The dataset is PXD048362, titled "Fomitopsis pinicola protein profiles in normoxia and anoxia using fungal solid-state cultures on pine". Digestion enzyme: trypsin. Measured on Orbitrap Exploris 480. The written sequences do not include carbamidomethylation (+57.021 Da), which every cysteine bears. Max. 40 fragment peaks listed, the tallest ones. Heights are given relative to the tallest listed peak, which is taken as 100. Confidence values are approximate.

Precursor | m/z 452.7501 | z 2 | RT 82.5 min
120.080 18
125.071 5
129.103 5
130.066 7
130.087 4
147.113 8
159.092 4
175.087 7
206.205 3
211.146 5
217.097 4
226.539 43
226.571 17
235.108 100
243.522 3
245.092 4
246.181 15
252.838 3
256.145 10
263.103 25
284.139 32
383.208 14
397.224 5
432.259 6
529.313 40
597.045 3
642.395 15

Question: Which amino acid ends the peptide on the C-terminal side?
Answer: Residue: lysine (K).

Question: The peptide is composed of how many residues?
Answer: Residue count: 7.

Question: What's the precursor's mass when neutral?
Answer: Using (m/z − 1.00728) × 2, the mass is 903.486 Da.

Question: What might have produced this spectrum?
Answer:
#1 DFLPWVK, 99%

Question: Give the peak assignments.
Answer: 147.113 = y1 +K | 246.181 = y2 +V | 432.259 = y3 +W | 529.313 = y4 +P | 642.395 = y5 +L | 263.103 = b2 +DF | 129.103 = y1-H2O | 130.087 = y1-NH3 | 245.092 = b2-H2O | 235.108 = a2 | 211.146 = internal-LP | 256.145 = internal-PW-CO | 284.139 = internal-PW | 383.208 = internal-PWV | 397.224 = internal-LPW | 120.080 = immonium F | 159.092 = immonium W

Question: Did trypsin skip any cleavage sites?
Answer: No missed cleavages.

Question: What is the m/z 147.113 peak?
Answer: mz=147.113; ion=y1; description=the last residue (K), charge 1+

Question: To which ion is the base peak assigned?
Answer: m/z 235.108 is a2: the first 2 residues (DF), charge 1+, minus CO.